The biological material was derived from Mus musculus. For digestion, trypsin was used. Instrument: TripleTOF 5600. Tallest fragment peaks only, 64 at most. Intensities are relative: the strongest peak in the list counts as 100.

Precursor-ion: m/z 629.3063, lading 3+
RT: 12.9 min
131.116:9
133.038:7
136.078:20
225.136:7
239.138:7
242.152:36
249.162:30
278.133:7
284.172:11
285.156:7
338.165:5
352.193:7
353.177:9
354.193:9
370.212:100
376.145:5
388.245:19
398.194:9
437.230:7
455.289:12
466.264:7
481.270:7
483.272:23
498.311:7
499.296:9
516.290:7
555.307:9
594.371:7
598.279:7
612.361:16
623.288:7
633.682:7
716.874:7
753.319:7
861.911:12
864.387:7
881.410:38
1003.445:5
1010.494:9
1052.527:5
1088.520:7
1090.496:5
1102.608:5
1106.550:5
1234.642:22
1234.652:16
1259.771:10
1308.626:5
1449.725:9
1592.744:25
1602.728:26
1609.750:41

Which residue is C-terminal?
Lysine, K.

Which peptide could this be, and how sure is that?
YLC(+57.02)NTPQKPNDRDHK
Confidence: 0.99

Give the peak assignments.
m/z 136.078: imm(Y)
m/z 249.162: a2
m/z 284.172: y2
m/z 555.307: y4
m/z 861.911: y14^2+
m/z 864.387: y7-NH3
m/z 881.410: y7
m/z 1234.642: y10
m/z 1449.725: y12
m/z 1592.744: y13-NH3
m/z 1602.728: b13
m/z 1609.750: y13

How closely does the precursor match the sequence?
Against the calculated m/z of 629.3040, the error is +3.7 ppm.

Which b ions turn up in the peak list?
b13.